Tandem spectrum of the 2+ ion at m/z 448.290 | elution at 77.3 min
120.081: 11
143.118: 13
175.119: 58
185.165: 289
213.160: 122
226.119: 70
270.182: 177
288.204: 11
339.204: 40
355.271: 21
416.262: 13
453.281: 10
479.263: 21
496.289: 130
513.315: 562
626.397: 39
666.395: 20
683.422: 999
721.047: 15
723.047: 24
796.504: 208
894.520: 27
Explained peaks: 175.119: y1+, 288.204: y2+, 416.262: y3+, 513.315: y4+, 626.397: y5+, 683.422: y6+, 796.504: y7+, 213.160: b2+, 270.182: b3+, 496.289: y4-NH3+, 666.395: y6-NH3+, 185.165: a2+, 226.119: internal PQ, 339.204: internal LPQ
Call: VLGLPQLR
Confidence: 99%
Other possibilities: nothing close
Modified residues: none
Calculated monoisotopic mass: 894.5651 Da
Cleavages seen: 7 of 7
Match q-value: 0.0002
From protein: PLAT domain-containing protein (g.19233, A0A1B6GEY0)
Protein positions: 1807-1814
Order taken from the database: none

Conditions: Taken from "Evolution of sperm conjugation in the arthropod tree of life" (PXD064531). The digest was prepared with trypsin. Instrument used: Orbitrap Fusion Lumos.